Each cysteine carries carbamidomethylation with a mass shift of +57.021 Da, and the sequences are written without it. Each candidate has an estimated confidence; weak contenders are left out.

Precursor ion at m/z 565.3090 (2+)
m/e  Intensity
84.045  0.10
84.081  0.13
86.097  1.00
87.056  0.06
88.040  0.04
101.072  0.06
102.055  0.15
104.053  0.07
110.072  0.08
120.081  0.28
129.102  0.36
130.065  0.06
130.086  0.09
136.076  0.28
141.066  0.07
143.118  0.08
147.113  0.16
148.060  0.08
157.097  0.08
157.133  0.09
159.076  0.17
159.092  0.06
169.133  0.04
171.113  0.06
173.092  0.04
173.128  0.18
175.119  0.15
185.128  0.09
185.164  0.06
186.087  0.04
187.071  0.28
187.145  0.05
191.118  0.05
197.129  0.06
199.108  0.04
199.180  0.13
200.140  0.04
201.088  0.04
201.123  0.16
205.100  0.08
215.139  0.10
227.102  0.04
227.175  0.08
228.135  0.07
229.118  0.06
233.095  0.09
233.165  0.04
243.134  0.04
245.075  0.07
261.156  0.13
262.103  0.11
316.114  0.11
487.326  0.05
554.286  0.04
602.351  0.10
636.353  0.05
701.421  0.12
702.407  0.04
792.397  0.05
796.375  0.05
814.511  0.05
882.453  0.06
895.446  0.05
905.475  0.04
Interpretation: GEEIVDLINK
Probability correct: 0.99
Mods: none; Theoretical neutral mass: 1128.6027 Da; Mass error: +0.7 ppm; Cleavages seen: 7 of 9; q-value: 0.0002; Measured neutral mass: 1128.603 Da; Order not fixed by the main ion series: G1-E2
Labelled peaks: imm E-H2O = 84.045, imm K-NH3 = 84.081, imm L/I = 86.097, imm N = 87.056, imm D = 88.040, imm E = 102.055, y1-H2O = 129.102, y1-NH3 = 130.086, y1 = 147.113, a2 = 159.076, b2 = 187.071, y2 = 261.156, b3 = 316.114, y4 = 487.326, y5 = 602.351, y6 = 701.421, y7 = 814.511

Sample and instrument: The digesting enzyme was trypsin.